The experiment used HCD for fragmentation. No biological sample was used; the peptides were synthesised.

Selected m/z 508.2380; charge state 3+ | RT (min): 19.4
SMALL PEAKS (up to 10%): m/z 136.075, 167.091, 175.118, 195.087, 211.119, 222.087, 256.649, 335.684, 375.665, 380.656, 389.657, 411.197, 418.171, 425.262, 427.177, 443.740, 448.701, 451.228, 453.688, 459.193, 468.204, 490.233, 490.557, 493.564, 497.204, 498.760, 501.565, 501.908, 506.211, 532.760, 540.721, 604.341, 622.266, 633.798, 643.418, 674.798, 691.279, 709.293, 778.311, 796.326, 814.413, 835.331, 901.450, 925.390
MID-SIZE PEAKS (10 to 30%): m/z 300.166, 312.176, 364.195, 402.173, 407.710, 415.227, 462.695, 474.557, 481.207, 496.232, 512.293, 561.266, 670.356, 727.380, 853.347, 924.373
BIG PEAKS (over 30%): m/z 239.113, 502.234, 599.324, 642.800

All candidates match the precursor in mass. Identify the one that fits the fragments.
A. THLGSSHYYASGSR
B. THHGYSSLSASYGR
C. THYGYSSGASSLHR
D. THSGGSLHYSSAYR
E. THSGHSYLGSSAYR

Candidate C. Matches among the b and y ions: 4 for A, 4 for B, 30 for C, 4 for D and 4 for E.

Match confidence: 99%
Peak labels: 642.800 [y12++] | 502.234 [p-H2O+++] | 599.324 [y5] | 239.113 [b2] | 561.266 [y11++] | 512.293 [y4] | 300.166 [y5++] | 364.195 [y7++] | 853.347 [b8] | 727.380 [y7] | 474.557 [y13+++] | 402.173 [b3] | 407.710 [y8++] | 924.373 [b9] | 312.176 [y2] | 670.356 [y6] | 462.695 [b9++] | 425.262 [y3] | 418.171 [b8-H2O++] | 175.118 [y1] | 622.266 [b5] | 335.684 [y6++] | 451.228 [y9++] | 796.326 [b7] | 814.413 [y8] | 427.177 [b8++] | 633.798 [y12-H2O++] | 136.075 [Imm-Y] | 540.721 [b11-H2O++] | 389.657 [b7-H2O++] | 506.211 [b10++] | 709.293 [b6] | 674.798 [b13++] | 835.331 [b8-H2O] | 453.688 [b9-H2O++] | 497.204 [b10-H2O++] | 901.450 [y9] | 211.119 [a2] | 691.279 [b6-H2O] | 532.760 [y10++] | 778.311 [b7-H2O] | 256.649 [y4++] | 459.193 [b4]